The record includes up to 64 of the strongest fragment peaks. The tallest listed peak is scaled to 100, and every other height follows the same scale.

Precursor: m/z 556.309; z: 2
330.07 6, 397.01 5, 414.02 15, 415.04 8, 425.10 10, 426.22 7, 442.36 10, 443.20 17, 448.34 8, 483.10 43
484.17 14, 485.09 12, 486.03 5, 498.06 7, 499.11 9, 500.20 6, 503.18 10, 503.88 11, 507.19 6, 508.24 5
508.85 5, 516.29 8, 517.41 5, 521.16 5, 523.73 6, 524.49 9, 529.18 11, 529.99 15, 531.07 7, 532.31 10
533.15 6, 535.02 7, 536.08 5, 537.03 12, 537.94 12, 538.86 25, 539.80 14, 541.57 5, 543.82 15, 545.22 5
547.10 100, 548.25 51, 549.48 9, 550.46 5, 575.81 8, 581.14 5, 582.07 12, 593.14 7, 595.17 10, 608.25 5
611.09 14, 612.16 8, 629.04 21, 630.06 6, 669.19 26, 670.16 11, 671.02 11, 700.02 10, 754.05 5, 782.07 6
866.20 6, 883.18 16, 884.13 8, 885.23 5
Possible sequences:
1) VETISVPNPR	99%
Explained intensity: 43%; Bonds covered: 5 of 9; Observed mass: 1110.603 Da
Fragment ions:
* 483.10 = y4
* 582.07 = y5
* 669.19 = y6
* 883.18 = y8
* 330.07 = b3
* 443.20 = b4
* 529.99 = b5
* 629.04 = b6
* 866.20 = y8-NH3
* 425.10 = b4-H2O
* 611.09 = b6-H2O
* 547.10 = parent-H2O++
* 484.17 = y4 isotope
* 531.07 = b5 isotope
* 630.06 = b6 isotope
* 670.16 = y6 isotope
* 884.13 = y8 isotope

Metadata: Digestion: trypsin. The experiment used CID for fragmentation. MS2 resolution: low (0.5 m/z tolerance).